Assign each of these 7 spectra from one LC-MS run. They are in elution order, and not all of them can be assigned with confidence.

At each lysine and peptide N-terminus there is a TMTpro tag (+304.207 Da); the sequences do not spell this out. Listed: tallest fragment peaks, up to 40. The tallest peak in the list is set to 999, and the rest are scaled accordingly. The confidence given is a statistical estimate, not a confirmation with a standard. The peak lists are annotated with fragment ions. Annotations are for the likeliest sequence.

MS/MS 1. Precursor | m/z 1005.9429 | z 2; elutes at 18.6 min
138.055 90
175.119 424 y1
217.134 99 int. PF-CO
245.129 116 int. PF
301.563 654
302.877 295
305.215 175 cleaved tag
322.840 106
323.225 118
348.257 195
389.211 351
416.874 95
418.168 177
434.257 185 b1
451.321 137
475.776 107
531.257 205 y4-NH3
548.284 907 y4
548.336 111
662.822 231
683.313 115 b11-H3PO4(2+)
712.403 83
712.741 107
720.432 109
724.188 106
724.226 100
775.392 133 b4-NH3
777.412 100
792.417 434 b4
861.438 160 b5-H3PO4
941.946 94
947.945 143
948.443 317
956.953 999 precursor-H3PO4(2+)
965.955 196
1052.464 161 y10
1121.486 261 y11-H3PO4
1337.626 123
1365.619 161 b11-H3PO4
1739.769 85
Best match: ERSDS(+79.97)GGSSSEPFER - 85%
Calculated mass: 2009.8652 Da
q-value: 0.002
Species: Mus musculus

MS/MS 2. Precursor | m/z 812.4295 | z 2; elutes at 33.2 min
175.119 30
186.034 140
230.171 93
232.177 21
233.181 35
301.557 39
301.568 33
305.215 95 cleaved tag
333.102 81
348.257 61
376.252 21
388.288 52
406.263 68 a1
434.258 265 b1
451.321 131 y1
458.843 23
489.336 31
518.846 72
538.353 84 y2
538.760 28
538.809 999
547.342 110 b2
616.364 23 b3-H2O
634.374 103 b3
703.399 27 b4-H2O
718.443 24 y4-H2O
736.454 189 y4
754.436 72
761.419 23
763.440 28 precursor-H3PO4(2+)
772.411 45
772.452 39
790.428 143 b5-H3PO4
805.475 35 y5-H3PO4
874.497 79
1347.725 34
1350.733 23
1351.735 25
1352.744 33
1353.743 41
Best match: EISSS(+79.97)PTSK - 90%; EISS(+79.97)SPTSK - 10%
These differ only in where the modification sits.
Calculated mass: 1622.8414 Da
Species: Mus musculus

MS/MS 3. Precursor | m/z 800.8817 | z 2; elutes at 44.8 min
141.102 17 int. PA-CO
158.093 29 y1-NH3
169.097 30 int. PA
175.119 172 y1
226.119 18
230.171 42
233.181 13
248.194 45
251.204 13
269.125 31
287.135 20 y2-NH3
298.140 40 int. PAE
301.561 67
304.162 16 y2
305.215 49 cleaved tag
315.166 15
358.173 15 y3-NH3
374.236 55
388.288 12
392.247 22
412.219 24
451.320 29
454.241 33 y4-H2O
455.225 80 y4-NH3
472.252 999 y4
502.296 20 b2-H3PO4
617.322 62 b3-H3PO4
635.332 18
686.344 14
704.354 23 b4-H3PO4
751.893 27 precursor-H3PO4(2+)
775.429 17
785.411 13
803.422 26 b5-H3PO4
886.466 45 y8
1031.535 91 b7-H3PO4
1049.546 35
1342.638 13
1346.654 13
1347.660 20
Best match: S(+79.97)QDSVLDPAER - 90%; SQDS(+79.97)VLDPAER - 10%
These differ only in where the modification sits.
Calculated mass: 1599.7466 Da
Species: Mus musculus

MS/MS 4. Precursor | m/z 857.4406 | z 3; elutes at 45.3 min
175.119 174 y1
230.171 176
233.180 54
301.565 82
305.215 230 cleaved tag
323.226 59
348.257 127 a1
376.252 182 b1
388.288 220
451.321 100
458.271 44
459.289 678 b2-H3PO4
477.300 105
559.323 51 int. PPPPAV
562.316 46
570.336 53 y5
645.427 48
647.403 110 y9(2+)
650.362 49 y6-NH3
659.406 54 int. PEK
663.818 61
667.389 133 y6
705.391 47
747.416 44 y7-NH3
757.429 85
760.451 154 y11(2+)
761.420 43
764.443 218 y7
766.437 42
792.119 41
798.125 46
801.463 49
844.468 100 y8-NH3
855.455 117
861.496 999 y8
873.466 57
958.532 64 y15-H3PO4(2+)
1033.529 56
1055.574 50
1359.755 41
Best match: AT(+79.97)PTES(+79.97)PEKPPPPAVQR - 65%; ATPT(+79.97)ES(+79.97)PEKPPPPAVQR - 25%; AT(+79.97)PT(+79.97)ESPEKPPPPAVQR - 10%
These differ only in where the modification sits.
Species: Mus musculus

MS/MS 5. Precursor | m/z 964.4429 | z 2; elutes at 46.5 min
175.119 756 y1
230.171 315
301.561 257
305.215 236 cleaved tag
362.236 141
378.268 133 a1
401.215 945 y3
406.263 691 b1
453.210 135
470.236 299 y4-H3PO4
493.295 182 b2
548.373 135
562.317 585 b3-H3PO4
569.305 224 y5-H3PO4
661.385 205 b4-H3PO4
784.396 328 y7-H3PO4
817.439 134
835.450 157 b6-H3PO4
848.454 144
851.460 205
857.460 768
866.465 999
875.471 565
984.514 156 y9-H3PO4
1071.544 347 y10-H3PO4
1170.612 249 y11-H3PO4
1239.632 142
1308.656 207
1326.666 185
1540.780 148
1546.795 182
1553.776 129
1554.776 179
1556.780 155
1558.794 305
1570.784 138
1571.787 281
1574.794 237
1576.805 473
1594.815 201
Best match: TSS(+79.97)VSSISQVS(+79.97)PER - 98%
Calculated mass: 1926.8662 Da
Species: Mus musculus

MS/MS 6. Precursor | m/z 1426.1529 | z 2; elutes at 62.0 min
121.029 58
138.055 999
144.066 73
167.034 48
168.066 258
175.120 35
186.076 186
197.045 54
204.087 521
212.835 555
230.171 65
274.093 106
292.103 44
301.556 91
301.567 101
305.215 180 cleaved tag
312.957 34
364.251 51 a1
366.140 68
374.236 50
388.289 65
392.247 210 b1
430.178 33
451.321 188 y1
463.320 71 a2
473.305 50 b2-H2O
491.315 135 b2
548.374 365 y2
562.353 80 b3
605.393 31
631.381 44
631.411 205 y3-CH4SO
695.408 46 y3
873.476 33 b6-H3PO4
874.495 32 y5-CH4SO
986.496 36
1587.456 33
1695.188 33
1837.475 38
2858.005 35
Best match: SVAS(+79.97)NQSEM(+15.99)EYSSLQDM(+15.99)PK - 65%; SVASNQSEM(+15.99)EYSS(+79.97)LQDM(+15.99)PK - 5%; SVASNQSEM(+15.99)EYS(+79.97)SLQDM(+15.99)PK - 5%; SVASNQS(+79.97)EM(+15.99)EYSSLQDM(+15.99)PK - 5%
These differ only in where the modification sits.
Species: Mus musculus

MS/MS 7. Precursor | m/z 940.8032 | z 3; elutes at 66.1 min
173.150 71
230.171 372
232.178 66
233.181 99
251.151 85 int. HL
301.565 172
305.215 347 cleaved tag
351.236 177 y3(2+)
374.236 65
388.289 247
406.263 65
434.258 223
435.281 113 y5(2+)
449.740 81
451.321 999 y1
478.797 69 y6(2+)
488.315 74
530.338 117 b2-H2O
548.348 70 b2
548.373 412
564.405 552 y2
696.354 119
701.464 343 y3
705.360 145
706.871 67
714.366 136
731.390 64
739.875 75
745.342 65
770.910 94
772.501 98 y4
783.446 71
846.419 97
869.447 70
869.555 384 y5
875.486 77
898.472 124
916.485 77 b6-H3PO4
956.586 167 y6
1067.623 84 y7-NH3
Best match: SRPSS(+79.97)DLNNS(+79.97)TLQSPAHLK - 30%; SRPS(+79.97)SDLNNS(+79.97)TLQSPAHLK - 20%; SRPSS(+79.97)DLNNST(+79.97)LQSPAHLK - 15%; SRPS(+79.97)SDLNNST(+79.97)LQSPAHLK - 10%
These differ only in where the modification sits.

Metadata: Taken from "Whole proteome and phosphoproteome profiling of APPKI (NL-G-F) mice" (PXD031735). The sample was prepared from Mus musculus. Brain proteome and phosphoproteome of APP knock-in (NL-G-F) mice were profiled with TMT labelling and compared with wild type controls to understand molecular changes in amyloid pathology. Conditions of this sample: material: brain. The digestion used trypsin. Instrument: Q Exactive HF (fragmentation by HCD).